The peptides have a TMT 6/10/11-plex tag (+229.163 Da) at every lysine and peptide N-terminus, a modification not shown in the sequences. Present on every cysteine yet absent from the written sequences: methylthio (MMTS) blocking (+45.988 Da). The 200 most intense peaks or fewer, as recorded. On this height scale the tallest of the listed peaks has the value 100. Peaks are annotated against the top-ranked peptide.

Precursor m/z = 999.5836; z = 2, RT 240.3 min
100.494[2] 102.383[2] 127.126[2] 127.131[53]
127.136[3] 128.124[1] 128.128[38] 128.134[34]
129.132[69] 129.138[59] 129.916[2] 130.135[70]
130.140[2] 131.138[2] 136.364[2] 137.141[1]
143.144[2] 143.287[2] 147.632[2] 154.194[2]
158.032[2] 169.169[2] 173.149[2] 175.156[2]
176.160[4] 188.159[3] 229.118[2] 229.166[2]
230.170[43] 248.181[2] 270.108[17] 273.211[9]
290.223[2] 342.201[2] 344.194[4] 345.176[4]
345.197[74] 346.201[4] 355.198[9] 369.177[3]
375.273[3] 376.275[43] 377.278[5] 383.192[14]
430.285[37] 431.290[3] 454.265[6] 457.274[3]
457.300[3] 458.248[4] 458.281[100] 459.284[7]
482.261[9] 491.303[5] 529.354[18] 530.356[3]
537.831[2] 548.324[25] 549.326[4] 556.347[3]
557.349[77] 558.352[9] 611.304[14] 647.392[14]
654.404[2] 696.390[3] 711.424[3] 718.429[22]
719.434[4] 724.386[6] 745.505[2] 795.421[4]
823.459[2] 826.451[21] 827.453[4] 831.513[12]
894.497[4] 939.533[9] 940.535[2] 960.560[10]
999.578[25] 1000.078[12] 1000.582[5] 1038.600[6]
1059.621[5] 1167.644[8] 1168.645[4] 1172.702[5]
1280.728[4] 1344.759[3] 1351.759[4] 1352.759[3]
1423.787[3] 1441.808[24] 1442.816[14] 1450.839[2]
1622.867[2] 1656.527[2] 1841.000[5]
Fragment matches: 127.126 is reporter, 127.131 is reporter, 127.136 is reporter, 128.124 is reporter, 128.128 is reporter, 128.134 is reporter, 129.132 is reporter, 129.138 is reporter, 130.135 is reporter, 130.140 is reporter, 131.138 is reporter, 229.118 is int DI, 230.170 is intact tag, 270.108 is int PGD, 342.201 is int IVE, 345.197 is b1, 346.201 is b1 13C, 369.177 is int VPGD, 376.275 is y1, 377.278 is y1 13C, 383.192 is int PGDI, 430.285 is a2, 431.290 is a2 13C, 458.281 is b2, 459.284 is b2 13C, 482.261 is int PGDIV, 491.303 is y2, 529.354 is a3, 530.356 is a3 13C, 548.324 is y3, 549.326 is y3 13C, 557.349 is b3, 558.352 is b3 13C, 611.304 is int PGDIVE, 647.392 is y4, 654.404 is b4, 711.424 is b5, 718.429 is y5, 719.434 is y5 13C, 826.451 is b6, 827.453 is b6 13C, 831.513 is y6, 939.533 is b7, 940.535 is b7 13C, 960.560 is y7, 999.578 is prec++, 1000.078 is prec++ 13C, 1000.582 is prec++ 13C2, 1038.600 is b8, 1059.621 is y8, 1167.644 is b9, 1168.645 is b9 13C, 1172.702 is y9, 1280.728 is b10, 1344.759 is y11, 1351.759 is b11, 1352.759 is b11 13C, 1423.787 is y12-H2O, 1441.808 is y12, 1442.816 is y12 13C, 1450.839 is b12
Possible peptides:
1) DIVPGDIVEIAVGDK 0.99
Mods: only the fixed ones
Molecular formula: C84[13C]8H154N18[15N]2O28
Monoisotopic mass: 1997.1451 Da
Precursor error: +3.8 ppm
Explained intensity: 90%
Backbone bonds with an ion: 14 of 14
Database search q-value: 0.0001
Residues the ladder does not order: none

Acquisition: The sample originates from Oryctolagus cuniculus. LV myocardium lysed in SDC/urea, TCEP/MMTS, acetone precipitation, Lys-C/trypsin digestion, TMT 10-plex labelling and pooling, high-pH reversed-phase fractionation, microflow (HALO C18, 1 mm) or nanoflow LC on Q Exactive Plus, positive mode MS2. Experimental condition: strain: New Zealand White; material: left ventricular myocardium; tmt channels: daunorubicin-treated and saline control, 3 animals each. Proteolytic enzyme: trypsin. The technique used to fragment the peptides was HCD.